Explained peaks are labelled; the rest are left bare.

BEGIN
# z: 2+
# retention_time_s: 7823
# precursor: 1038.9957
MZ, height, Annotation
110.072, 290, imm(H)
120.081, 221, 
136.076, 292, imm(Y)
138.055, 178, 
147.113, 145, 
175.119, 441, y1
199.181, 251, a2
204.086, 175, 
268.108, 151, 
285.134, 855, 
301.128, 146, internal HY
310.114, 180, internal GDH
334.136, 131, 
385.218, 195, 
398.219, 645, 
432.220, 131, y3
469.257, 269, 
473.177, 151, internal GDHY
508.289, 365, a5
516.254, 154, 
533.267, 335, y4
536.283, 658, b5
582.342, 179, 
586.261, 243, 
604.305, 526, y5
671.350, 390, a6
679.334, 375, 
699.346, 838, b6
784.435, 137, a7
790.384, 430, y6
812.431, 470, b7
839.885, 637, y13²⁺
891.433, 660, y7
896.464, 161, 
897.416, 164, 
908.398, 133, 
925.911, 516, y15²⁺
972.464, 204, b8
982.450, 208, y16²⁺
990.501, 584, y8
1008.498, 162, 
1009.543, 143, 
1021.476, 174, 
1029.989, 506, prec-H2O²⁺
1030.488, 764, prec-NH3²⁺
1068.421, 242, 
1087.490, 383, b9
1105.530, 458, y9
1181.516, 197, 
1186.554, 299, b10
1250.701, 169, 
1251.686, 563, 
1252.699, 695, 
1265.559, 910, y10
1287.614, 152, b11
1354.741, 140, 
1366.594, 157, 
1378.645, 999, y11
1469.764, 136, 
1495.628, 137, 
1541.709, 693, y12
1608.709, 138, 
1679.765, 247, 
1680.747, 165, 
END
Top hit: LIGDHYLC(cam)DVTWATQER
Match confidence: 0.99
PTMs: carbamidomethylation on C8; Chemical formula: C91H137N25O29S; Precursor mass error: +1.6 ppm; Intensity explained: 64%; Order taken from the database: G3-D4, Q15-E16

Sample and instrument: Organism: Homo sapiens. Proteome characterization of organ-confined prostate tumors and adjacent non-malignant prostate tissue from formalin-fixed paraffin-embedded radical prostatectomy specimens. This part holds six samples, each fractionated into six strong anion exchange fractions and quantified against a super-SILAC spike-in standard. Sample conditions: material: prostate tissue, FFPE radical prostatectomy; extract: whole cell protein extract, FASP digest; method: super-SILAC spike-in, SAX fractionation, Q Exactive. The technique used to fragment the peptides was HCD.